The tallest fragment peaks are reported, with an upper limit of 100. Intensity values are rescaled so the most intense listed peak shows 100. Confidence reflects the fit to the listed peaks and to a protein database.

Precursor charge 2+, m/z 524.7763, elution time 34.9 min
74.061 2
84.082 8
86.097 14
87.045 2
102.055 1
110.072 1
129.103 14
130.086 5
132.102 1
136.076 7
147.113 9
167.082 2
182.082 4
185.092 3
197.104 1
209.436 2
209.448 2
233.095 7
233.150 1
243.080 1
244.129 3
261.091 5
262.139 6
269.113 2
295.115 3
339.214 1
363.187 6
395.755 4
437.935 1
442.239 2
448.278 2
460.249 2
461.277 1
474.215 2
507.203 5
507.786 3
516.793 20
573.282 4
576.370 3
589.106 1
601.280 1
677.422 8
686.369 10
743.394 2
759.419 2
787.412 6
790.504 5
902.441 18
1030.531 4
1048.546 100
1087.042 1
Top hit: GRMEVLTDK [secure]
Calculated monoisotopic mass: 1047.5383 Da | Backbone bonds with an ion: 5 of 8 | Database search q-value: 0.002 | From protein: BTB/POZ domain-containing adapter for CUL3-mediated RhoA degradation protein 2 (TNFAIP1, Q13829) | Position in protein: 59-67
Fragment matches:
mz,ion
74.061,immonium T
84.082,immonium K-NH3
86.097,immonium L/I
102.055,immonium E
129.103,y1-H2O
130.086,y1-NH3
147.113,y1
197.104,b2-NH3
244.129,y2-H2O
262.139,y2
363.187,y3
474.215,b4
573.282,b5
686.369,b6
759.419,a7
787.412,b7
902.441,b8
1048.546,precursor

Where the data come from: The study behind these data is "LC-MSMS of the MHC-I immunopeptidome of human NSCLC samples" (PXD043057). The origin of the sample is Homo sapiens. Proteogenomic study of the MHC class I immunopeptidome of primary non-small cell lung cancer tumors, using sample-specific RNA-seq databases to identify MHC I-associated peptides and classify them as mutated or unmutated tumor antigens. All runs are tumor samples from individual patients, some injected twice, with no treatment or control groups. Digestion protocol: none (no protease). Instrument of acquisition: orbitrap.